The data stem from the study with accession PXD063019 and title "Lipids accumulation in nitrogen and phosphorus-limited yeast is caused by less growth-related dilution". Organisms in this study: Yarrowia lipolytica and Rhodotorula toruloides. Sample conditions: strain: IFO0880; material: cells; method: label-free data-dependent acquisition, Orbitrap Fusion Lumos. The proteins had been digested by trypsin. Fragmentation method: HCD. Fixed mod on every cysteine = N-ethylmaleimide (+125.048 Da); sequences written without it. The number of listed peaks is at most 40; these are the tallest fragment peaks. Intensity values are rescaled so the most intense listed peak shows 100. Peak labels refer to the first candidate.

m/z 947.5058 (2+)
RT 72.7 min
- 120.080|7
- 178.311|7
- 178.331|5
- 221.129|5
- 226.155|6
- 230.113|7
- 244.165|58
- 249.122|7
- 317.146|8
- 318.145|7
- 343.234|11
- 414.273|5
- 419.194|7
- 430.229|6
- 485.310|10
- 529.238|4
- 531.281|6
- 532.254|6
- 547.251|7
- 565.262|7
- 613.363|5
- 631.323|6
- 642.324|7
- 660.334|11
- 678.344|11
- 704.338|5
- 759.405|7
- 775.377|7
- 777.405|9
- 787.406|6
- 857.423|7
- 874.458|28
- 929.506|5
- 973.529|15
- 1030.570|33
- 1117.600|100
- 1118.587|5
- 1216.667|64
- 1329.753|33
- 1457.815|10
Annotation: y2 at 244.165, y3 at 343.234, y4 at 414.273, y5 at 485.310, y6 at 613.363, y10 at 1030.570, y11 at 1117.600, y12 at 1216.667, y13 at 1329.753, y14 at 1457.815, b2 at 249.122, b5 at 565.262, b6 at 678.344, b7 at 777.405, y2-H2O at 226.155, b3-H2O at 318.145, b4-H2O at 419.194, b5-H2O at 547.251, b6-H2O at 660.334, b7-H2O at 759.405, a2 at 221.129, TQ internal at 230.113, STQ internal at 317.146, STQL internal at 430.229, F immonium at 120.080
Peptide matches:
1) FTSTQLVSGVNFQAAVPK (high, 99%)
Elemental formula: C86H136N22O26 | Explained intensity: 79% | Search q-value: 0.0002 | Measured neutral mass: 1892.997 Da | Residues the ladder does not order: F1-T2, S3-T4, G9-F12, P17-K18